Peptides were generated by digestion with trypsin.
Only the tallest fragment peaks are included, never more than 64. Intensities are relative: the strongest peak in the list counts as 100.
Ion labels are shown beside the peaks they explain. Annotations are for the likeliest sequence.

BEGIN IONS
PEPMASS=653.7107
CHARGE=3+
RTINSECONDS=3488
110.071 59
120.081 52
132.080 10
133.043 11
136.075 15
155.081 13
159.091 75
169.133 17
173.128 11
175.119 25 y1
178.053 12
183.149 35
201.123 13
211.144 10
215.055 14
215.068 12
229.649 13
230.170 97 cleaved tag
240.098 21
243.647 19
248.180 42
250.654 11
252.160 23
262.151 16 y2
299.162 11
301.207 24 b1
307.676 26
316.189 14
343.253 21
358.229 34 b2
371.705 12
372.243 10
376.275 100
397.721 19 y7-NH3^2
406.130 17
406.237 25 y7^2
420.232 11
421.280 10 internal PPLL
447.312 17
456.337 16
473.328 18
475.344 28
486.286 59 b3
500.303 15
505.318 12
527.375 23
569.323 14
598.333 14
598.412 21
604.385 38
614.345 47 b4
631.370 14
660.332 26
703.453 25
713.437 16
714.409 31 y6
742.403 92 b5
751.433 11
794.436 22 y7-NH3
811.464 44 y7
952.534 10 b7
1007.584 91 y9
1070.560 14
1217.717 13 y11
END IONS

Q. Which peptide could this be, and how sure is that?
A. [TMT6plex]-AGQQQPLPVPPLLESR (0.99)

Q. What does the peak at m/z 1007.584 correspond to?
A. The signal at m/z 1007.584 corresponds to y9, namely the last 9 residues (PVPPLLESR), charge 1+.